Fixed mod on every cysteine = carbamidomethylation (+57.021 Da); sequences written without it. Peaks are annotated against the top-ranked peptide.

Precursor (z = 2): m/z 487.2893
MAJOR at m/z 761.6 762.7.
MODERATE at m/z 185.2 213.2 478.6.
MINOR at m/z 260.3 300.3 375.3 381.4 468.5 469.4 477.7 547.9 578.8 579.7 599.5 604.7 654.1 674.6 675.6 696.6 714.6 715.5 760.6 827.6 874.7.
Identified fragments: 260.3 is y2 | 674.6 is y5 | 761.6 is y6 | 874.7 is y7 | 213.2 is b2 | 300.3 is b3 | 599.5 is b5 | 714.6 is b6 | 827.6 is b7 | 468.5 is b4-H2O | 185.2 is a2 | 478.6 is prec-H2O(2+) | 675.6 is y5 isotope | 715.5 is b6 isotope | 762.7 is y6 isotope
Best candidate: VISWLDLK (prob. 99%)
Modifications: none
Molecular formula: C47H76N10O12
Theoretical neutral mass: 972.5644 Da
Bond coverage: 6 of 7
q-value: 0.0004
Residues the ladder does not order: W4-L5

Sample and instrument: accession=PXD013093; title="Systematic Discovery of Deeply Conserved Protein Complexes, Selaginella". Source organism: Selaginella moellendorffii. Sample details: run type: fraction series; material: green tissue; extract: native protein extract, size exclusion chromatography; fraction: SEC fraction 30. Digestion was done with trypsin. The mass spectrometer used for acquisition was Orbitrap Fusion Lumos. Fragments were measured at unit resolution, so match them within 0.5 m/z.